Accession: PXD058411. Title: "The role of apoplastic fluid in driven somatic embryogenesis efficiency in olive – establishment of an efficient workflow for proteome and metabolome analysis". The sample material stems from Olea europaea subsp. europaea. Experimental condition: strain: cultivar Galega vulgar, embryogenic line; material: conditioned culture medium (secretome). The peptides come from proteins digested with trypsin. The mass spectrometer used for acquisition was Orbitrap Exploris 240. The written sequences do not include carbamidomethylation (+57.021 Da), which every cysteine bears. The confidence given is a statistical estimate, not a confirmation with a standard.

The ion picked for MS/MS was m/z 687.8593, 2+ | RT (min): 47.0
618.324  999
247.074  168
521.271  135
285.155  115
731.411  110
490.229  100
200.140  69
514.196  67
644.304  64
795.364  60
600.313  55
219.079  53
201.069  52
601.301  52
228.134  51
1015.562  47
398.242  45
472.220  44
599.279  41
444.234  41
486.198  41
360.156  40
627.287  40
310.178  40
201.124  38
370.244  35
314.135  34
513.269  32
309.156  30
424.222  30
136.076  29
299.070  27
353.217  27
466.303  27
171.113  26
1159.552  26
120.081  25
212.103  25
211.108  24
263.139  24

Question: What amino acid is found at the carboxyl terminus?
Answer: K, that is, lysine.

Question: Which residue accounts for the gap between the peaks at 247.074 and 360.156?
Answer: The spacing comes out at 113.082. That corresponds to leucine or isoleucine (L/I), residue mass 113.084.

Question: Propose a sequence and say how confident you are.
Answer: MDLGNLIPPNYK (99%)

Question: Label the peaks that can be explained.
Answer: {"immonium Y": 136.076, "LG internal": 171.113, "NL-28 internal": 200.140, "PN internal": 212.103, "a2": 219.079, "NL internal": 228.134, "b2": 247.074, "LGN internal": 285.155, "PPN internal": 309.156, "y2": 310.178, "b3": 360.156, "LGNL internal": 398.242, "y3": 424.222, "PPNY internal": 472.220, "b5-17": 514.196, "y4": 521.271, "y5-17": 601.301, "y5": 618.324, "b6-17": 627.287, "b6": 644.304, "y6": 731.411, "y9": 1015.562}

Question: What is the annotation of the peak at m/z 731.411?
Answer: m/z 731.411 = y6; the last 6 residues (IPPNYK), charge 1+.

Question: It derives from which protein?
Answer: Alpha-amylase (OLEA9_A096404, A0A8S0RI73), residues 400 to 411 (other genes whose proteins hold it: 1).

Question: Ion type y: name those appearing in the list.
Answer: y2, y3, y4, y5, y6 and y9.